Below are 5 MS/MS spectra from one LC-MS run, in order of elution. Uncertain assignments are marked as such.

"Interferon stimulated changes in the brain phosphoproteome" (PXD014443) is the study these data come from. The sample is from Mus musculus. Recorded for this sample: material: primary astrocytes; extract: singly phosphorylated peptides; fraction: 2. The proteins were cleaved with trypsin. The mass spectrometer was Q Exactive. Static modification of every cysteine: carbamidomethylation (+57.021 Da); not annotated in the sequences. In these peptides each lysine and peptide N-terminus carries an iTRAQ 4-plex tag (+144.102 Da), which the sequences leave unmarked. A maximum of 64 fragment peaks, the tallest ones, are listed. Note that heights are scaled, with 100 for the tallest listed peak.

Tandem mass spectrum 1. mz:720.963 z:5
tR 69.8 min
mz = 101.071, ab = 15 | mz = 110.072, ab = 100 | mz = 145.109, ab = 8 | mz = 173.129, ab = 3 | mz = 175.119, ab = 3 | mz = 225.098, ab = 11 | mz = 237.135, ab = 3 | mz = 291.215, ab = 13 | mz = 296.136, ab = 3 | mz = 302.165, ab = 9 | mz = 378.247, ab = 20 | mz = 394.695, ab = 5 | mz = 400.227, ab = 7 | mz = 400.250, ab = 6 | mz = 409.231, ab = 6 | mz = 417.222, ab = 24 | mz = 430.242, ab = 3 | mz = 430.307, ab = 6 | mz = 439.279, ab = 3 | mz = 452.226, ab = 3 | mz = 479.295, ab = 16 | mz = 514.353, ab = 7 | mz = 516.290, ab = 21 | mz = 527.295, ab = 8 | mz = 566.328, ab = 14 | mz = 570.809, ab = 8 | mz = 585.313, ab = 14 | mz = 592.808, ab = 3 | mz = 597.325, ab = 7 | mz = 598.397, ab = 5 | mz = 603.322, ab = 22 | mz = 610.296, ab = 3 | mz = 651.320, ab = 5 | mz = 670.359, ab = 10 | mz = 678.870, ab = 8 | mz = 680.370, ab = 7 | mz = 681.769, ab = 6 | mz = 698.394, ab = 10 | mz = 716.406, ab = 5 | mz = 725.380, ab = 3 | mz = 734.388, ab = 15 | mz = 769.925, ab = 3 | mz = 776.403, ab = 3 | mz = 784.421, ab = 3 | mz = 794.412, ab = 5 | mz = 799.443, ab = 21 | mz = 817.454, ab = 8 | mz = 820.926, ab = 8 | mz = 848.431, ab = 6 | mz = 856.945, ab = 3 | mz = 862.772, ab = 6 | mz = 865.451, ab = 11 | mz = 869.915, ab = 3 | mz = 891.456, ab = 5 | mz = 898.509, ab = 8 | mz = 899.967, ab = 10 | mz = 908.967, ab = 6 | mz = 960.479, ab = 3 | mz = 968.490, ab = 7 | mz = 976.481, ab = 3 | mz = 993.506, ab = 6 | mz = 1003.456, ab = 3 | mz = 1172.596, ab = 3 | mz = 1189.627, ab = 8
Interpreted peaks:
  101.071 Imm-Q
  110.072 Imm-H
  145.109 tag ion
  225.098 int. HS
  237.135 int. VH
  291.215 y1
  296.136 int. HSA
  378.247 y2
  417.222 b3
  452.226 int. QVHS
  479.295 y3
  516.290 b4
  527.295 b9(2+)
  566.328 y4
  570.809 b10(2+)
  585.313 b5-H2O
  597.325 b11-H2O(2+)
  603.322 b5
  670.359 b12(2+)
  680.370 y5
  698.394 b6-H2O
  716.406 b6
  725.380 b13-H2O(2+)
  734.388 b13(2+)
  776.403 y6-H2O
  794.412 y6
  799.443 b7-H2O
  817.454 b7
  820.926 y14-H3PO4(2+)
  848.431 y7-NH3
  865.451 y7
  869.915 y14(2+)
  898.509 b8-H2O
  899.967 y16-H3PO4(2+)
  968.490 y17-H3PO4(2+)
  976.481 y8-NH3
  993.506 y8
  1172.596 y10-NH3
  1189.627 y10
Likeliest peptide: SGQVSLTVHSAQQVHSAPERS(ph)PVQANNSTSK at M+1 (good, 95%)
Chemical formula: C141[13C]6H244N47[15N]2O54P; Order not fixed by the main ion series: S1-Q3, V8-H9, A11-Q12, V14-A17, P18-S21, P22-V23

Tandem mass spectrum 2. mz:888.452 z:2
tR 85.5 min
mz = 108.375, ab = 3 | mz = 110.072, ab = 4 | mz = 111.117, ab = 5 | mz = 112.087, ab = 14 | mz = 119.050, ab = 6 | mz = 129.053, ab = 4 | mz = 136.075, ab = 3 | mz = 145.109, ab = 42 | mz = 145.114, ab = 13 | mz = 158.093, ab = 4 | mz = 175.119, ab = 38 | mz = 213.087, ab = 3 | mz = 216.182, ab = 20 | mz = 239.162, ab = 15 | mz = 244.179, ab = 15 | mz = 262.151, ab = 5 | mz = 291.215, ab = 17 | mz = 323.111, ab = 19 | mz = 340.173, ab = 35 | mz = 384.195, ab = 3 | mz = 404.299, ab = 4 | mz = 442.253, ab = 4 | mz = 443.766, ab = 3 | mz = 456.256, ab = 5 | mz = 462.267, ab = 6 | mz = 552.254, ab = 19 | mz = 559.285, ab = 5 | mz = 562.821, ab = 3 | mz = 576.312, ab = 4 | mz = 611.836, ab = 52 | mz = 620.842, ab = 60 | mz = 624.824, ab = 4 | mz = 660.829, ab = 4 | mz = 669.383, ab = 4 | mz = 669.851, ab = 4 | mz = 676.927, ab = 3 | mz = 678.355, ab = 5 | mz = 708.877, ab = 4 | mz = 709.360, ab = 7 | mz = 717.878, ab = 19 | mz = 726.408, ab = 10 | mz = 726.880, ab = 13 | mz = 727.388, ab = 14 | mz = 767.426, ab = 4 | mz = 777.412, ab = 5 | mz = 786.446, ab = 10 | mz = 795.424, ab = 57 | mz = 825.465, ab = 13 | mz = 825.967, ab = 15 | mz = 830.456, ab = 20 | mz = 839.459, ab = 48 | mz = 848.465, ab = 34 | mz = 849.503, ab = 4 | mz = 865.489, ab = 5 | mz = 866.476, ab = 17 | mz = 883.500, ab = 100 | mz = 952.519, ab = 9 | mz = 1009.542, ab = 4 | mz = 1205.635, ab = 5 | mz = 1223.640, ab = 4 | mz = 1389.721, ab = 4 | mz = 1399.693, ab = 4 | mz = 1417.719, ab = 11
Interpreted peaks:
  112.087 Imm-R-NH3
  145.109 tag ion
  158.093 y1-NH3
  175.119 y1
  213.087 int. PN(deam)
  216.182 a1
  244.179 b1
  262.151 y2
  442.253 y8(2+)
  456.256 b3
  462.267 y4
  559.285 y5-NH3
  576.312 y5
  611.836 y12-H3PO4(2+)
  660.829 y12(2+)
  669.383 b5
  717.878 y14-H3PO4(2+)
  726.408 b6
  786.446 y7
  795.424 b7-H3PO4
  839.459 prec-H3PO4(2+)
  865.489 y8-H2O
  866.476 y8-NH3
  883.500 y8
  952.519 y9-H3PO4
  1009.542 y10-H3PO4
Likeliest peptide: VPN(deam)GRGS(ph)PPINSLSR (good, 90%)
Chemical formula: C69[13C]3H123N23[15N]O26P; Order not fixed by the main ion series: P2-N3, G4-R5, P9-I10, S12-L13

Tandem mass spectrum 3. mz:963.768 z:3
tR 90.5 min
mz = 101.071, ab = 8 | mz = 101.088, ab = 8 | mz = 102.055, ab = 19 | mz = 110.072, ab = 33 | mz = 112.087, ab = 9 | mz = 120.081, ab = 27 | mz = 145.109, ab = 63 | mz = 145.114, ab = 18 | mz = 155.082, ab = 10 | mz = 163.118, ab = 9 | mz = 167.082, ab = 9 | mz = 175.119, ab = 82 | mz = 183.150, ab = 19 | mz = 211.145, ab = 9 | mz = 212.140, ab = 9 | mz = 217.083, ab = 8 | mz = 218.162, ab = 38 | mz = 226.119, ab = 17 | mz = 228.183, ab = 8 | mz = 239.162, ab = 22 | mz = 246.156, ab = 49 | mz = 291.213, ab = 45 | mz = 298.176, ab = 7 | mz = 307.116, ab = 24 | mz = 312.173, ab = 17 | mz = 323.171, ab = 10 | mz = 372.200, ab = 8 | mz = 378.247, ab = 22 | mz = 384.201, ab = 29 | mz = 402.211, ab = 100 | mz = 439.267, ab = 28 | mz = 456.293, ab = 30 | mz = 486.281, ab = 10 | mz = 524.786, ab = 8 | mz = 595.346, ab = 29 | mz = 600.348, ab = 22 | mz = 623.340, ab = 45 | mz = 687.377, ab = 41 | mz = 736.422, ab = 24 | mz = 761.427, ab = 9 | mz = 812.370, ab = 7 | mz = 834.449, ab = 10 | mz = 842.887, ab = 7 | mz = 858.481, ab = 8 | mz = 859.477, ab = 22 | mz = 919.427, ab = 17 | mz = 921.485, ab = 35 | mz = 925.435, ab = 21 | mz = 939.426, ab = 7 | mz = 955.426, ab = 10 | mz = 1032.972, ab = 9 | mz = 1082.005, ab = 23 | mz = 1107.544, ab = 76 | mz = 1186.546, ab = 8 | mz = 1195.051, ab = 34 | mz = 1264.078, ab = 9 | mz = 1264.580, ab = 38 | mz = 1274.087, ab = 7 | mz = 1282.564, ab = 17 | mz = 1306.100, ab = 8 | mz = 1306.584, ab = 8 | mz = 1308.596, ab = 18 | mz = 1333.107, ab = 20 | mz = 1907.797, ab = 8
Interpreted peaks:
  102.055 Imm-E
  112.087 Imm-R-NH3
  120.081 Imm-F
  145.109 tag ion
  155.082 int. PG
  175.119 y1
  183.150 int. PL-CO
  211.145 int. PL
  217.083 int. SE
  218.162 a1
  246.156 b1
  298.176 int. SPL
  402.211 b3-H3PO4
  439.267 y4-NH3
  456.293 y4
  600.348 y6
  687.377 y7
  834.449 y8
  921.485 y9
  1082.005 y22(2+)
  1107.544 y11
  1186.546 y24-NH3(2+)
  1195.051 y24(2+)
  1308.596 b26-H3PO4(2+)
Likeliest peptide: TSS(ph)PEVRPGSGSENGDGESFSGSPLAR at M+1 (fair, 65%); else T(ph)SSPEVRPGSGSENGDGESFSGSPLAR at M+1 (speculative, 10%); else TS(ph)SPEVRPGSGSENGDGESFSGSPLAR at M+1 (speculative, 10%)
Too few site-determining ions to place the modification firmly.

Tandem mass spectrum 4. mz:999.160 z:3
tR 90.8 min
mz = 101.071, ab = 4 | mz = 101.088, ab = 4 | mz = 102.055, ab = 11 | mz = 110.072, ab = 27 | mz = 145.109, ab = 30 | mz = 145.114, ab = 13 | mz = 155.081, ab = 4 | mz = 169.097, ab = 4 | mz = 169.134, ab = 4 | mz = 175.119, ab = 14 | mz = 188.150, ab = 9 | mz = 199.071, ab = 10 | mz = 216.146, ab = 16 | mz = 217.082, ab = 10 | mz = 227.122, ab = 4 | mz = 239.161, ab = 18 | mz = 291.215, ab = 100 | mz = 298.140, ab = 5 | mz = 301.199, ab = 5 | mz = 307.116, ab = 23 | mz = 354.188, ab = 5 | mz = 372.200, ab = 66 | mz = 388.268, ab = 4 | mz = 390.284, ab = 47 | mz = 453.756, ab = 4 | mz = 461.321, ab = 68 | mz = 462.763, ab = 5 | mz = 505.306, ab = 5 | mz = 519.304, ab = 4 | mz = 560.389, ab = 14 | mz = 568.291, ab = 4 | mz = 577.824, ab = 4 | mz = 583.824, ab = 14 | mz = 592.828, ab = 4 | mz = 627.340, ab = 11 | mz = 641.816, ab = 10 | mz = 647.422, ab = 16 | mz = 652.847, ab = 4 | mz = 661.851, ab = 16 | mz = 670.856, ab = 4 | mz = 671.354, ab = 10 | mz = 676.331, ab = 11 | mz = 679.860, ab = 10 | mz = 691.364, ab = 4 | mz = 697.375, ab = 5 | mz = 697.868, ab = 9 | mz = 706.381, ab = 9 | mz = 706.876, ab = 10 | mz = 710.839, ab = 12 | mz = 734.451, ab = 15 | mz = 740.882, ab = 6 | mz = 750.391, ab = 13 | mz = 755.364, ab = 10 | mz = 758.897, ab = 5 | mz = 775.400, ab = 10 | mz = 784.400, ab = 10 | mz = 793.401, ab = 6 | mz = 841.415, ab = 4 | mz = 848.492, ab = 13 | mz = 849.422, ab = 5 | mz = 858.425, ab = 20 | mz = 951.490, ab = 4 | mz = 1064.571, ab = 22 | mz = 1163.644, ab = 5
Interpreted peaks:
  102.055 Imm-E
  145.109 tag ion
  188.150 a1
  199.071 int. ES-H2O
  216.146 b1
  217.082 int. ES
  291.215 y1
  372.200 b3-H3PO4
  390.284 y2
  461.321 y3
  560.389 y4
  568.291 b8-H2O(2+)
  592.828 b9-H3PO4(2+)
  641.816 b9(2+)
  647.422 y5
  676.331 b10-H2O(2+)
  679.860 b11-H3PO4(2+)
  734.451 y6
  755.364 b12-H2O(2+)
  758.897 b13-H3PO4(2+)
  848.492 y7
  1064.571 y9
  1163.644 y10
Likeliest peptide: ASS(ph)PNKSLESSASSEVSENSSVAVK at M+2 (fair, 80%); else ASSPNKS(ph)LESSASSEVSENSSVAVK at M+2 (speculative, 10%); else AS(ph)SPNKSLESSASSEVSENSSVAVK at M+2 (speculative, 10%)
Too few site-determining ions to place the modification firmly.

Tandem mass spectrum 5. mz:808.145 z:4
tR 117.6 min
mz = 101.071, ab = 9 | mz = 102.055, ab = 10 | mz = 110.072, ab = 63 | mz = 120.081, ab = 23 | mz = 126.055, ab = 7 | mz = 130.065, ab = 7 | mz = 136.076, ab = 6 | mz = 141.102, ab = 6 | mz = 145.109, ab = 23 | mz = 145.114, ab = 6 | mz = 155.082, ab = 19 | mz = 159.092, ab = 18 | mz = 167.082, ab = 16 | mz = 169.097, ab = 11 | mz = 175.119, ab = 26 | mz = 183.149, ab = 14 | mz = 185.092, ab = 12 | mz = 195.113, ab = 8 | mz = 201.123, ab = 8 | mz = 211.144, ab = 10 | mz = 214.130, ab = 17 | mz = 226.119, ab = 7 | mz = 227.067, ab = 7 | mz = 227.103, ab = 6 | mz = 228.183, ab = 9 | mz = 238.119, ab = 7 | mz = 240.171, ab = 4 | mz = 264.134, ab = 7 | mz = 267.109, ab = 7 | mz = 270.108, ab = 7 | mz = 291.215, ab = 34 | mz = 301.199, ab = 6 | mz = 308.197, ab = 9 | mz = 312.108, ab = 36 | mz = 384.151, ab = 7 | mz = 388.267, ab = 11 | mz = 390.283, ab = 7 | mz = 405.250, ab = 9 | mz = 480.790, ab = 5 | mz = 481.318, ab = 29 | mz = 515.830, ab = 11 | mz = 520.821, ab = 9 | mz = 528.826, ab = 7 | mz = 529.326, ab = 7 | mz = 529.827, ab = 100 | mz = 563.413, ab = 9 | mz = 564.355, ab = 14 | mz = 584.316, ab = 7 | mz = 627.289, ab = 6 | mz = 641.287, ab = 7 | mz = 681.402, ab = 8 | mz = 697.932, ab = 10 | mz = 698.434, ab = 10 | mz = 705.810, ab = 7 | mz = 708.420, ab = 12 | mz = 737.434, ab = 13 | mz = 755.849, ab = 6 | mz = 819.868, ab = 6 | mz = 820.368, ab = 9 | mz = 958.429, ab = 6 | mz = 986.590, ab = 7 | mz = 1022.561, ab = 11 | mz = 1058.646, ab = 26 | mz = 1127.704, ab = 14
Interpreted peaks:
  101.071 Imm-Q
  102.055 Imm-E
  110.072 Imm-H
  145.109 tag ion
  159.092 Imm-W
  291.215 y1
  312.108 b1
  481.318 y6(2+)
  515.830 y7-H3PO4(2+)
  563.413 y2
  564.355 y8-H3PO4(2+)
  641.287 b12-H3PO4(2+)
  697.932 y11-H3PO4(2+)
  698.434 y11-H3PO4(2+) isotope
  705.810 b13-H3PO4(2+)
  819.868 b15-H3PO4(2+)
  820.368 b15-H3PO4(2+) isotope
  958.429 b10-H3PO4
  1127.704 y8-H3PO4
Likeliest peptide: S(ph)PGSGSQSSGWHEVEPGLPS(ph)PSTLKK at M+1 (good, 85%)
Chemical formula: C126[13C]9H216N35[15N]3O49P2; Order not fixed by the main ion series: P2-S20, P21-L24